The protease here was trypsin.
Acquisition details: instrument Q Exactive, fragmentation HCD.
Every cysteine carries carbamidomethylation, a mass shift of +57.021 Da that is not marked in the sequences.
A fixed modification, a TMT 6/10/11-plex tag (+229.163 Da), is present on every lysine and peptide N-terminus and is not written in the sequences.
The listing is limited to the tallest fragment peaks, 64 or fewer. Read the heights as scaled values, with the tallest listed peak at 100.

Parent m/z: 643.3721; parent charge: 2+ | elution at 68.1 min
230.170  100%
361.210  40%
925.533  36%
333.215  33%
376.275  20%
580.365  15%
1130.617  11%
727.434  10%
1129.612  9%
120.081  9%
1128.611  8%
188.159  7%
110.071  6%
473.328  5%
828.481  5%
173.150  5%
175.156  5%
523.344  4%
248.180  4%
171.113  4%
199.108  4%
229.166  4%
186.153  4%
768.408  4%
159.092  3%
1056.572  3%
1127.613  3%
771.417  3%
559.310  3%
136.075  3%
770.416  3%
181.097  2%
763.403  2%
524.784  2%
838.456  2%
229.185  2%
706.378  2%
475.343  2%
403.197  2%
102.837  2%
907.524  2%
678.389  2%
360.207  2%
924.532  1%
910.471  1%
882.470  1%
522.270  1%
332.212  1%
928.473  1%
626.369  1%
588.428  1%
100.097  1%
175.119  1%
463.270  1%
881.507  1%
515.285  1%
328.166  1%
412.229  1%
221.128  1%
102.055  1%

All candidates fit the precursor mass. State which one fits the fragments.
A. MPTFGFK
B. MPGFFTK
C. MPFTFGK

Answer: A
Series b and y, matched ions: 12 for A, 7 for B and 8 for C.

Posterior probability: 99%
Explained peaks: 120.081 = imm F | 171.113 = internal-PT-CO | 181.097 = internal-PT-H2O | 199.108 = internal-PT | 230.170 = whole tag | 333.215 = a1 | 361.210 = b1 | 376.275 = y1 | 403.197 = internal-PTFG | 463.270 = y6++ | 523.344 = y2 | 559.310 = b3 | 580.365 = y3 | 678.389 = a4 | 706.378 = b4 | 727.434 = y4 | 763.403 = b5 | 828.481 = y5 | 882.470 = a6 | 907.524 = y6-H2O | 910.471 = b6 | 925.533 = y6